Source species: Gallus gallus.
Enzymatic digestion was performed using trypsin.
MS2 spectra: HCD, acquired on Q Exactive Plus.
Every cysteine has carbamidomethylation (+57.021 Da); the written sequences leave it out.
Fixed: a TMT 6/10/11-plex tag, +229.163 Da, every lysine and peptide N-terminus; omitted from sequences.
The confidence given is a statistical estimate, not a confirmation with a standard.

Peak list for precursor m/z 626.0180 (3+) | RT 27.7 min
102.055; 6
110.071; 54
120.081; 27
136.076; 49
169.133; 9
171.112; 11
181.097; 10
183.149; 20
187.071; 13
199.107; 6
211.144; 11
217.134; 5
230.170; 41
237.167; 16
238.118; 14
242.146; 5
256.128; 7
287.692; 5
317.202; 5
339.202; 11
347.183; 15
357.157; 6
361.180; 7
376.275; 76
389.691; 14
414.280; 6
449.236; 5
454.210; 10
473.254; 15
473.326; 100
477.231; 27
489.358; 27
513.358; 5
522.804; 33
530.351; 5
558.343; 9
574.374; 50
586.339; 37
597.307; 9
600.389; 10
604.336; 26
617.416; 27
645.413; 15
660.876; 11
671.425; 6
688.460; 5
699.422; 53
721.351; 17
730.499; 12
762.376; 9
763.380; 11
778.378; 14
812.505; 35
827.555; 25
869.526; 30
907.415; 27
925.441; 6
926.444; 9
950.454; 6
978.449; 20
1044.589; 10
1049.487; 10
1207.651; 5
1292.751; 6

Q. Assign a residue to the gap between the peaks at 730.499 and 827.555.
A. Spacing 97.056 -> proline (P), residue mass 97.053.

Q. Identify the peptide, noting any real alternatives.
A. SCPFGEAAPLQLK, 0.99

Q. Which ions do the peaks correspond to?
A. immonium E 102.055, immonium F 120.081, intact tag 230.170, b1 317.202, int(PLQ) 339.202, y1 376.275, y5++ 414.280, a2 449.236, b2 477.231, y2 489.358, y3-NH3 600.389, y3 617.416, b4 721.351, y4 730.499, b5 778.378, y5 827.555, b6 907.415, a7 950.454, b7 978.449, b8 1049.487
Probable second peptide in the scan: DQLLLGPTYATPK, charge 3, m/z 625.70; its peaks: b2 473.254, y2 473.326, y3 574.374, b3 586.339, y4 645.413, b4 699.422, b5 812.505, b6 869.526